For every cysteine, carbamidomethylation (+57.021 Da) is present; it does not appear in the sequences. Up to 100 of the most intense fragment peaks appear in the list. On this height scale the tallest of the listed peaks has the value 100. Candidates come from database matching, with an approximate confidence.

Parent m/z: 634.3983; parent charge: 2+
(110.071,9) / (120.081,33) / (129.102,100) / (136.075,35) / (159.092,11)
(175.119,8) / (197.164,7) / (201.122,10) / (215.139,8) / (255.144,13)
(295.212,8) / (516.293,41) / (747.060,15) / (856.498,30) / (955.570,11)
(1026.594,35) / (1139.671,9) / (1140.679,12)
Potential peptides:
#1 KLAVNLIPFPR - 99%
Molecular formula: C61H102N16O13 | Theoretical neutral mass: 1266.7812 Da | Intensity explained: 51% | Bond coverage: 6 of 10 | Precursor neutral mass: 1266.782 Da | Stretches of unproven order: N5-I7, P8-P10
Peaks accounted for: imm(F) at 120.08 | y1 at 175.12 | y2-NH3 at 255.14 | b3-H2O at 295.21 | y4 at 516.29 | y7 at 856.50 | y8 at 955.57 | y9 at 1026.59 | y10 at 1139.67 | y10 iso1 at 1140.68

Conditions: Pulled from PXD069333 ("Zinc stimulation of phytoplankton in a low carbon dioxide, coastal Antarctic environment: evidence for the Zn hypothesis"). Shipboard incubation experiments with natural coastal Antarctic phytoplankton communities tested whether zinc, iron and vitamin B12 limit growth. Seawater was amended with iron, zinc, B12, combinations, or the iron chelator desferrioxamine B, and the biomass was analysed by metaproteomics to detect zinc and iron stress proteins. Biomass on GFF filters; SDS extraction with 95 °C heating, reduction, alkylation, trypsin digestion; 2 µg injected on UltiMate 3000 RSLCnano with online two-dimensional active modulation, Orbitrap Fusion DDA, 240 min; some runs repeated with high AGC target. Conditions of this sample: organism: marine phytoplankton community (marine metagenome); material: seawater particulate biomass on GFF filter; setting: coastal Antarctic surface ocean, shipboard incubation; treatment: zinc. The sample was digested using trypsin. Mass spectrometer used: Orbitrap Fusion.